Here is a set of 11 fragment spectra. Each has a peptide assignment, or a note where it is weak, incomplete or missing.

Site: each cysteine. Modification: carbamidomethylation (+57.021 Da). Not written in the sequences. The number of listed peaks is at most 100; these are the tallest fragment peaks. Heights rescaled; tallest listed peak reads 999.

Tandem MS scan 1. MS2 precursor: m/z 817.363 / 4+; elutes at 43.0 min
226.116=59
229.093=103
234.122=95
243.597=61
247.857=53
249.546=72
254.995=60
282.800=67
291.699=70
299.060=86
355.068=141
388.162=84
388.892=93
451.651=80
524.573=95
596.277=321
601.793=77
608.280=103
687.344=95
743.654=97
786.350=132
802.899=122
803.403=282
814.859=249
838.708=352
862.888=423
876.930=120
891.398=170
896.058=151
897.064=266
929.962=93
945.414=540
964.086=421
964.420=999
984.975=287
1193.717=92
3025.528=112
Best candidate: GGNFGFGDSRGGGGNFGPGPGSNFRGGSDGYGSGR with an M+1 precursor (low, 60%)
Fragment ions: 596.277 is y6; 608.280 is y12++; 862.888 is y18++; 891.398 is y19++; 838.708 is y27+++; 896.058 is y29+++; 229.093 is b3; 964.086 is b31+++; 964.420 is b31+++ isotope

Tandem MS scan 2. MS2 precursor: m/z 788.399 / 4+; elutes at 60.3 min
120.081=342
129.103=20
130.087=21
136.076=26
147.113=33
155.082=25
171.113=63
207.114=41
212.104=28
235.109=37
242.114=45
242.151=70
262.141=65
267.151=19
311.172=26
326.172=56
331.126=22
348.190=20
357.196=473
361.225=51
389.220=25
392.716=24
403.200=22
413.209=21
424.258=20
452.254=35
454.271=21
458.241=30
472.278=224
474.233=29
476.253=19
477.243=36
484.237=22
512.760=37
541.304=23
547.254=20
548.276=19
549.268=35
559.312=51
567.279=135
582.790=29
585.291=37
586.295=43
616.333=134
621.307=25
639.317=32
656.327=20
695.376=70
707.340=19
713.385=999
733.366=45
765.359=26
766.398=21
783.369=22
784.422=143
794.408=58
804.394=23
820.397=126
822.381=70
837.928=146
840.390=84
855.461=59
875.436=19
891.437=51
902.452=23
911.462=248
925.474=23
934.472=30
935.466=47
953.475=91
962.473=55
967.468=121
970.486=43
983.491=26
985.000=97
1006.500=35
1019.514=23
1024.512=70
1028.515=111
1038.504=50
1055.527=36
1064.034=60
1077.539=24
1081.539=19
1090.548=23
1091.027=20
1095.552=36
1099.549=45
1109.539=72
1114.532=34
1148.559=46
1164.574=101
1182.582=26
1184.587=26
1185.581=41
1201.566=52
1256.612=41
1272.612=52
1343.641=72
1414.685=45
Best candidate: IGAFSYGSGLAASFFSFRVSQDAAPGSPLDK (high, 99%)
Monoisotopic mass: 3149.5458 Da; Intensity explained: 78%; Cleavages seen: 24 of 30
Fragment ions: 147.113 is y1; 262.141 is y2; 472.278 is y4; 559.312 is y5; 616.333 is y6; 713.385 is y7; 357.196 is y7++; 784.422 is y8; 392.716 is y8++; 855.461 is y9; 970.486 is y10; 1185.581 is y12; 794.408 is y15++; 837.928 is y16++; 911.462 is y17++; 985.000 is y18++; 1028.515 is y19++; 1064.034 is y20++; 1099.549 is y21++; 733.366 is y21+++; 171.113 is b2; 242.151 is b3; 389.220 is b4; 476.253 is b5; 639.317 is b6; 783.369 is b8; 840.390 is b9; 953.475 is b10; 1024.512 is b11; 1095.552 is b12; 1182.582 is b13; 983.491 is b19++; 1148.559 is b22++; 129.103 is y1-H2O; 130.087 is y1-NH3; 454.271 is y4-H2O; 541.304 is y5-H2O; 695.376 is y7-H2O; 348.190 is y7-H2O++; 902.452 is y17-H2O++; 1019.514 is y19-H2O++; 1055.527 is y20-NH3++; 1090.548 is y21-H2O++; 458.241 is b5-H2O; 621.307 is b6-H2O; 765.359 is b8-H2O; 822.381 is b9-H2O; 935.466 is b10-H2O; 1006.500 is b11-H2O; 1077.539 is b12-H2O; 1164.574 is b13-H2O; 361.225 is a4; 155.082 is internal PG; 207.114 is internal FS-CO; 235.109 is internal FS; 242.114 is internal PGS; 326.172 is internal PLD; 331.126 is internal SQD; 452.254 is internal PGSPL; 567.279 is internal PGSPLD; 120.081 is immonium F; 136.076 is immonium Y

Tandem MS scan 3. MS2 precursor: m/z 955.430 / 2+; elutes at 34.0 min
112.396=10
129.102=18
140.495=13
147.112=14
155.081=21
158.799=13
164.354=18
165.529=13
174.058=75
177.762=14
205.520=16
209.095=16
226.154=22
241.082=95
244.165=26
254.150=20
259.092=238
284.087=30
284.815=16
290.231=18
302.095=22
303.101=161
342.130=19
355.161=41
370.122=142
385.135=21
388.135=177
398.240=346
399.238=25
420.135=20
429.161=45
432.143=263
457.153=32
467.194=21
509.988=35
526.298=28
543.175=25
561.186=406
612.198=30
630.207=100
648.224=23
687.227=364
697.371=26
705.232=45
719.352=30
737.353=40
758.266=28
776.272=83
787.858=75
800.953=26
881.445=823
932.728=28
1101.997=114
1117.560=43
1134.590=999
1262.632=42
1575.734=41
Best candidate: [Acetyl]-MEEESGAPGVPSGNGAPGPK (high, 99%)
Monoisotopic mass: 1908.8524 Da; Intensity explained: 83%; Cleavages seen: 12 of 19
Fragment ions: 147.112 is y1; 244.165 is y2; 398.240 is y4; 526.298 is y6; 881.445 is y10; 1134.590 is y13; 174.058 is b1; 303.101 is b2; 432.143 is b3; 561.186 is b4; 648.224 is b5; 705.232 is b6; 776.272 is b7; 129.102 is y1-H2O; 226.154 is y2-H2O; 1117.560 is y13-NH3; 543.175 is b4-H2O; 630.207 is b5-H2O; 687.227 is b6-H2O; 758.266 is b7-H2O; 155.081 is internal PG; 241.082 is internal EE-H2O; 254.150 is internal PGV; 259.092 is internal EE; 370.122 is internal EEE-H2O; 388.135 is internal EEE

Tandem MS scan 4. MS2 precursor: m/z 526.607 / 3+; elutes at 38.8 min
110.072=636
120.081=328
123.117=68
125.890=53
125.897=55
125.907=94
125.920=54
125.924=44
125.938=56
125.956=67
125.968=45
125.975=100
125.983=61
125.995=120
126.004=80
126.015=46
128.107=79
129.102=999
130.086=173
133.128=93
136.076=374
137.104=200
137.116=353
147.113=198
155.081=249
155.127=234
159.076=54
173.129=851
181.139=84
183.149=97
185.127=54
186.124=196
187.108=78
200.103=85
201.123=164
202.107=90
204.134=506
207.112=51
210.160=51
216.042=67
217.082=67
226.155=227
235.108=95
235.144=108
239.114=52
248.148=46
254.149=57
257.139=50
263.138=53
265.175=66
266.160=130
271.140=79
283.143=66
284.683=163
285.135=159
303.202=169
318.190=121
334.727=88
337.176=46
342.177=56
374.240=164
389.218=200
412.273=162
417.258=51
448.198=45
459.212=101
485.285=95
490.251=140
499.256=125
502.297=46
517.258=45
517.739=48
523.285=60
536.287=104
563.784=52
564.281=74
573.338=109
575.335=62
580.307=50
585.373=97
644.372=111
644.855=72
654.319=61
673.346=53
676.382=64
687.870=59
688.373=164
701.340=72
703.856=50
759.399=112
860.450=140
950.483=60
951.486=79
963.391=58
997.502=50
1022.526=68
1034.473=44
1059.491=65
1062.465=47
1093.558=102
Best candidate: [Carbamyl]-KVYFHTDAAQAVGK (high, 99%)
Monoisotopic mass: 1576.7998 Da; Intensity explained: 43%; Cleavages seen: 12 of 13
Fragment ions: 147.113 is y1; 204.134 is y2; 303.202 is y3; 374.240 is y4; 502.297 is y5; 573.338 is y6; 644.372 is y7; 759.399 is y8; 860.450 is y9; 997.502 is y10; 499.256 is y10++; 654.319 is y12++; 703.856 is y13++; 129.102 is y1-H2O; 130.086 is y1-NH3; 186.124 is y2-H2O; 187.108 is y2-NH3; 490.251 is y10-H2O++; 563.784 is y11-H2O++; 254.149 is b2-NH3; 564.281 is b4-NH3; 701.340 is b5-NH3; 459.212 is b7-NH3++; 1059.491 is b9-NH3; 271.140 is internal AAQ; 342.177 is internal AAQA; 448.198 is internal YFH; 110.072 is immonium H; 120.081 is immonium F; 136.076 is immonium Y

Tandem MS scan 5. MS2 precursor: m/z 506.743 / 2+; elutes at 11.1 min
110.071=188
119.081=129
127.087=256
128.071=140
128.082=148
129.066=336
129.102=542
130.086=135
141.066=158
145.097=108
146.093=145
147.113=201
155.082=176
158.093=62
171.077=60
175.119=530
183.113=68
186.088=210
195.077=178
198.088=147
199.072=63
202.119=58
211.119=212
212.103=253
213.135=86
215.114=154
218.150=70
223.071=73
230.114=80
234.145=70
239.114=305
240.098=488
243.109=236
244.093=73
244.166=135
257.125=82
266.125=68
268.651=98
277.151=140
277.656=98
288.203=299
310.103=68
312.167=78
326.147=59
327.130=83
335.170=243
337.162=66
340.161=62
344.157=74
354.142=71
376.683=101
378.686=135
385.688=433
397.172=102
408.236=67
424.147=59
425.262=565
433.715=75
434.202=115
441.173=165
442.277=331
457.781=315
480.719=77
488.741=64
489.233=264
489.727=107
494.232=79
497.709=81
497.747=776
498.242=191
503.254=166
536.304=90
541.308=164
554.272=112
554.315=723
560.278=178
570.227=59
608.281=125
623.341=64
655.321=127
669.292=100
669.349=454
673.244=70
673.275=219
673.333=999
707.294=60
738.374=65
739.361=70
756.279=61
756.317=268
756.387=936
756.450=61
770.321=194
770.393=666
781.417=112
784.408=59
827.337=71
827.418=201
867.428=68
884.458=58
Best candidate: QQSN[Deamidated]EHLR (high, 99%)
Monoisotopic mass: 1011.4734 Da; Intensity explained: 20%; Cleavages seen: 6 of 7
Fragment ions: 175.119 is y1; 288.203 is y2; 425.262 is y3; 277.656 is y4++; 335.170 is y5++; 378.686 is y6++; 257.125 is b2; 344.157 is b3; 158.093 is y1-NH3; 408.236 is y3-NH3; 268.651 is y4-H2O++; 434.202 is y7-NH3++; 239.114 is b2-H2O; 240.098 is b2-NH3; 326.147 is b3-H2O; 327.130 is b3-NH3; 441.173 is b4-H2O; 354.142 is b6-H2O++; 110.071 is immonium H

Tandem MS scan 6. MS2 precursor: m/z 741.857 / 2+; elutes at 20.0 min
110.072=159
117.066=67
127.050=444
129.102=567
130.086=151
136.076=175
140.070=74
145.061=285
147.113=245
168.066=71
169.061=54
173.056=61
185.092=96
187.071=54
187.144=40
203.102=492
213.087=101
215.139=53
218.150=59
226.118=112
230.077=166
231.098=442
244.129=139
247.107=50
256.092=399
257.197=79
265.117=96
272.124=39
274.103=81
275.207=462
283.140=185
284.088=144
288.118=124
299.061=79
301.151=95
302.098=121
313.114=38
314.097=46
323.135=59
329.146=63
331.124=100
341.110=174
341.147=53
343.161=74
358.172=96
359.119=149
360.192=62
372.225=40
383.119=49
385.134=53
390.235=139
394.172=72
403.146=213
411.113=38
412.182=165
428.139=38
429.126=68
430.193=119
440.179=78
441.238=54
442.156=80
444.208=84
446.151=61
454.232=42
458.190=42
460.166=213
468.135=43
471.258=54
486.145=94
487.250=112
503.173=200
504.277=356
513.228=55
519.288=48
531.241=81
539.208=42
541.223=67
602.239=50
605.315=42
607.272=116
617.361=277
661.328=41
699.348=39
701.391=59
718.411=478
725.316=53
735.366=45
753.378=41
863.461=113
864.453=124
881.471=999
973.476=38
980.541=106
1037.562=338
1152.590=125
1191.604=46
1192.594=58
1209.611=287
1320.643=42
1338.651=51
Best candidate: [Carbamyl]-TEGDGVYTLNDKK (high, 99%)
Monoisotopic mass: 1481.6998 Da; Intensity explained: 63%; Cleavages seen: 12 of 12
Fragment ions: 147.113 is y1; 275.207 is y2; 390.235 is y3; 504.277 is y4; 617.361 is y5; 718.411 is y6; 881.471 is y7; 441.238 is y7++; 980.541 is y8; 1037.562 is y9; 519.288 is y9++; 1152.590 is y10; 1209.611 is y11; 605.315 is y11++; 1338.651 is y12; 145.061 is b1; 274.103 is b2; 331.124 is b3; 446.151 is b4; 503.173 is b5; 602.239 is b6; 129.102 is y1-H2O; 130.086 is y1-NH3; 257.197 is y2-H2O; 372.225 is y3-H2O; 487.250 is y4-NH3; 863.461 is y7-H2O; 864.453 is y7-NH3; 1191.604 is y11-H2O; 1192.594 is y11-NH3; 1320.643 is y12-H2O; 256.092 is b2-H2O; 313.114 is b3-H2O; 428.139 is b4-H2O; 117.066 is a1; 169.061 is internal EG-H2O; 173.056 is internal GD; 187.071 is internal EG; 187.144 is internal TL-CO; 215.139 is internal TL; 230.077 is internal ND; 244.129 is internal DK; 247.107 is internal YT-H2O; 265.117 is internal YT; 272.124 is internal DGV; 284.088 is internal EGD-H2O; 302.098 is internal EGD; 329.146 is internal GDGV; 343.161 is internal LND; 358.172 is internal NDK; 359.119 is internal EGDG; 444.208 is internal TLND; 471.258 is internal LNDK; 136.076 is immonium Y

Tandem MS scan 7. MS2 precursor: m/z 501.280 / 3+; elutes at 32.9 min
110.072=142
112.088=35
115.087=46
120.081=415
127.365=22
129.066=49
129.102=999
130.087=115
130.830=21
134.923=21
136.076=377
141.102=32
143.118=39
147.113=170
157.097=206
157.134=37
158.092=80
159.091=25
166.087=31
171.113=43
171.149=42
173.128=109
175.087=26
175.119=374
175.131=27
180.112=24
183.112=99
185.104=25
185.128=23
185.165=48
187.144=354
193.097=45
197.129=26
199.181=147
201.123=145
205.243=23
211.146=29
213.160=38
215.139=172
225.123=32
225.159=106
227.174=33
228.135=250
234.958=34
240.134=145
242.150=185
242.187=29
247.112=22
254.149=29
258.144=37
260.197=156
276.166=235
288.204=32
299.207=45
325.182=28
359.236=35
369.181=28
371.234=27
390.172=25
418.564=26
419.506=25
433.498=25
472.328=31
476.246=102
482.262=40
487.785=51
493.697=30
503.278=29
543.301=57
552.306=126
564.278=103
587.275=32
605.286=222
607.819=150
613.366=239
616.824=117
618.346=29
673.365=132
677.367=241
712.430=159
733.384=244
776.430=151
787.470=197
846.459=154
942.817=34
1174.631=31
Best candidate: [Carbamyl]-LLEEKLKEAETR (high, 99%)
Monoisotopic mass: 1500.8148 Da; Intensity explained: 37%; Cleavages seen: 10 of 11
Fragment ions: 175.119 is y1; 276.166 is y2; 476.246 is y4; 605.286 is y5; 733.384 is y6; 846.459 is y7; 487.785 is y8++; 552.306 is y9++; 616.824 is y10++; 673.365 is y11++; 157.097 is b1; 158.092 is y1-NH3; 587.275 is y5-H2O; 543.301 is y9-H2O++; 607.819 is y10-H2O++; 129.102 is a1; 242.187 is a2; 112.088 is immonium R-NH3

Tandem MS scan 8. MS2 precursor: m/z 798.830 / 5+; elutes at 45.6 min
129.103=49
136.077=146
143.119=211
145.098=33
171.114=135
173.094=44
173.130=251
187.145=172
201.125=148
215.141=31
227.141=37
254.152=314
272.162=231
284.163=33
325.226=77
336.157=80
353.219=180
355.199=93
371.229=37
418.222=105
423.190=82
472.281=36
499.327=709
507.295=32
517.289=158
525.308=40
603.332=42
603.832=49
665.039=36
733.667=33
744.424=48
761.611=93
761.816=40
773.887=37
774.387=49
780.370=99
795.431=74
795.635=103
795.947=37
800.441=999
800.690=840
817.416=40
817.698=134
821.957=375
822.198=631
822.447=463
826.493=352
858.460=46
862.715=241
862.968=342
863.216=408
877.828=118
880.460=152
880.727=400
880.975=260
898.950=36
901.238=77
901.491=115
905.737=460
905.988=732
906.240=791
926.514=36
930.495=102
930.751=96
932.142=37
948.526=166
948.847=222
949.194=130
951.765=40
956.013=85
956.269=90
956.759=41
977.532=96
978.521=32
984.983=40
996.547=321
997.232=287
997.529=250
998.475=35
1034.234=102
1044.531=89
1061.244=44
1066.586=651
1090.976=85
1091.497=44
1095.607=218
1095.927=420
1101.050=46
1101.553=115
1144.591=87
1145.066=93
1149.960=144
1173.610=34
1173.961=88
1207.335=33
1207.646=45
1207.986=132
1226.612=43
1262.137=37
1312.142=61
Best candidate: GITVTAYSPLGSPDRPWAKPEDPSLLEDPKIKEIAAK (fairly high, 90%)
Monoisotopic mass: 3989.1150 Da; Intensity explained: 29%; Cleavages seen: 17 of 36
Fragment ions: 145.098 is y3++; 499.327 is y9++; 826.493 is y15++; 948.526 is y17++; 665.039 is y18+++; 877.828 is y23+++; 977.532 is y26+++; 996.547 is y27+++; 1034.234 is y28+++; 1066.586 is y29+++; 1095.607 is y30+++; 1149.960 is y31+++; 171.114 is b2; 272.162 is b3; 371.229 is b4; 472.281 is b5; 1262.137 is b24++; 129.103 is y1-H2O; 201.125 is y2-NH3; 254.152 is b3-H2O; 353.219 is b4-H2O; 525.308 is b6-H2O; 143.119 is a2; 795.431 is p-NH3^5; 336.157 is internal TAY; 355.199 is internal KPE; 423.190 is internal TAYS; 136.077 is immonium Y; 795.635 is p-NH3^5 isotope

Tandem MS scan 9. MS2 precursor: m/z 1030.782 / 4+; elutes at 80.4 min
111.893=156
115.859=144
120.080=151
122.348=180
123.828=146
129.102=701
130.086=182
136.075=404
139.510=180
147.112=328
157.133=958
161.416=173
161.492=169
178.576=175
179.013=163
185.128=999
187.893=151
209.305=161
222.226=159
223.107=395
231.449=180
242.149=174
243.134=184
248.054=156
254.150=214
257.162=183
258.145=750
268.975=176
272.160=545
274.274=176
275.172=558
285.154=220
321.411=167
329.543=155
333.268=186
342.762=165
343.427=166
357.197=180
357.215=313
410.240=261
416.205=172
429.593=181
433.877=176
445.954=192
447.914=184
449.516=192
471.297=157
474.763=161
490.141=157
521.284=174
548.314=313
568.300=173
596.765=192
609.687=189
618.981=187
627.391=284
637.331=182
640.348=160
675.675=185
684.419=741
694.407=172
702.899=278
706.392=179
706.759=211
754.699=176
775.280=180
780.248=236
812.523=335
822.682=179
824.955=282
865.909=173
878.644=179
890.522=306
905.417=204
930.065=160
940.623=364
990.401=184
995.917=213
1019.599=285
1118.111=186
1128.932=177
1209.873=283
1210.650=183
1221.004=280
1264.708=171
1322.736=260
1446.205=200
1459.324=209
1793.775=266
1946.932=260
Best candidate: LASYLDKVQALEEANNDLENKIQDWYDKKGPAAIQK with an M+1 precursor (low, 60%)
Fragment ions: 147.112 is y1; 275.172 is y2; 627.391 is y6; 702.899 is y12++; 185.128 is b2; 272.160 is b3; 548.314 is b5; 129.102 is y1-H2O; 130.086 is y1-NH3; 257.162 is y2-H2O; 258.145 is y2-NH3; 254.150 is b3-H2O; 157.133 is a2; 357.215 is internal LDK; 136.075 is immonium Y

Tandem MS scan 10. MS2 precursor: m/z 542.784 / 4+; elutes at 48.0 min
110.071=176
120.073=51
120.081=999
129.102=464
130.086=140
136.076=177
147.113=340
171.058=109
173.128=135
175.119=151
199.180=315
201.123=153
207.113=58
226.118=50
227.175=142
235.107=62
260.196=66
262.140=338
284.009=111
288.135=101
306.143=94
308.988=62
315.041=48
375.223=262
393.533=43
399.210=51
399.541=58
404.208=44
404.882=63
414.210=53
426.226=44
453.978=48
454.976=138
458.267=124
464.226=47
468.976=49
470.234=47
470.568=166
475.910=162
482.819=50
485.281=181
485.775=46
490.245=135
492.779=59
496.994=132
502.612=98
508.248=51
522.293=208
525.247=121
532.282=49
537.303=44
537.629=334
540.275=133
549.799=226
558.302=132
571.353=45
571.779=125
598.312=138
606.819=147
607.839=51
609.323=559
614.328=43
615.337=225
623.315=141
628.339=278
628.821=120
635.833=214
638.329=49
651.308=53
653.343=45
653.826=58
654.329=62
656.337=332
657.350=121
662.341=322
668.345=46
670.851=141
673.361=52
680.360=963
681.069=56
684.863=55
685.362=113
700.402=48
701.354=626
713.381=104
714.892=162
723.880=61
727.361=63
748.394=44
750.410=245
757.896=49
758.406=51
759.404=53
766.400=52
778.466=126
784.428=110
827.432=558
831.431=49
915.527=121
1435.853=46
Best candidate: EREQIKSLNNQFASFIDK with an M+1 precursor (fairly high, 90%)
Monoisotopic mass: 2166.1069 Da; Intensity explained: 47%; Cleavages seen: 12 of 17
Fragment ions: 147.113 is y1; 262.140 is y2; 375.223 is y3; 522.293 is y4; 609.323 is y5; 680.360 is y6; 827.432 is y7; 656.337 is b5; 784.428 is b6; 492.779 is b8++; 549.799 is b9++; 606.819 is b10++; 404.882 is b10+++; 670.851 is b11++; 129.102 is y1-H2O; 130.086 is y1-NH3; 525.247 is b4-H2O; 638.329 is b5-H2O; 628.339 is a5; 173.128 is internal SL-CO; 201.123 is internal SL; 207.113 is internal SF-CO; 235.107 is internal SF; 288.135 is internal FAS-H2O; 306.143 is internal FAS; 414.210 is internal REQ; 470.234 is internal LNNQ; 120.081 is immonium F

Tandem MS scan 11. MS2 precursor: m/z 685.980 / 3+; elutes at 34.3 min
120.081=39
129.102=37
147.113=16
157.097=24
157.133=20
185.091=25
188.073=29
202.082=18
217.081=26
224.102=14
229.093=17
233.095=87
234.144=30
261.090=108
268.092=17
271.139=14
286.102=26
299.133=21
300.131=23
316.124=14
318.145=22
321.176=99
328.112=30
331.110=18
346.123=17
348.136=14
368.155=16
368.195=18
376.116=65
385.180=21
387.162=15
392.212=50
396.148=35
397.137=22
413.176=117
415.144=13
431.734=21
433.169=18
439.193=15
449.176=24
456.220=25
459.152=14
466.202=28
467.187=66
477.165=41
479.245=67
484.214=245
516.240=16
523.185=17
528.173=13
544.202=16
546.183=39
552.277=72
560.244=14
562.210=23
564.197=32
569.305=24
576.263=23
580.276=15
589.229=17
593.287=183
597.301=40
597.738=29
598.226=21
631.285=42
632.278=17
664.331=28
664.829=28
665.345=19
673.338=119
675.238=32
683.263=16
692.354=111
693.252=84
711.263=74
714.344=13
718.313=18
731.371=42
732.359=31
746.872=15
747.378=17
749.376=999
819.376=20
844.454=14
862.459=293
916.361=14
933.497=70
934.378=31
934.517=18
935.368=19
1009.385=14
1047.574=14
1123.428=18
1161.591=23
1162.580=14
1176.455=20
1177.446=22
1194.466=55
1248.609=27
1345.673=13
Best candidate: MEDTSFPSGGNAIGVNSASSK (high, 99%)
Monoisotopic mass: 2054.9215 Da; Intensity explained: 77%; Cleavages seen: 18 of 20
Fragment ions: 147.113 is y1; 234.144 is y2; 321.176 is y3; 392.212 is y4; 479.245 is y5; 593.287 is y6; 692.354 is y7; 749.376 is y8; 862.459 is y9; 431.734 is y9++; 933.497 is y10; 1161.591 is y13; 1248.609 is y14; 1345.673 is y15; 673.338 is y15++; 746.872 is y16++; 261.090 is b2; 376.116 is b3; 477.165 is b4; 564.197 is b5; 711.263 is b6; 1009.385 is b10; 1123.428 is b11; 1194.466 is b12; 129.102 is y1-H2O; 576.263 is y6-NH3; 731.371 is y8-H2O; 844.454 is y9-H2O; 664.331 is y15-H2O++; 664.829 is y15-NH3++; 459.152 is b4-H2O; 546.183 is b5-H2O; 693.252 is b6-H2O; 1176.455 is b12-H2O; 1177.446 is b12-NH3; 233.095 is a2; 157.097 is internal GV; 185.091 is internal PS; 202.082 is internal NS; 217.081 is internal DT; 229.093 is internal GGN; 271.139 is internal GVN; 299.133 is internal PSGG; 300.131 is internal GGNA; 316.124 is internal SGGN; 328.112 is internal EDT-H2O; 346.123 is internal EDT; 413.176 is internal PSGGN; 484.214 is internal PSGGNA; 120.081 is immonium F; 747.378 is y16++ isotope

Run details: Origin (species): Homo sapiens. The digesting enzyme was trypsin. Precursor fragmentation: HCD.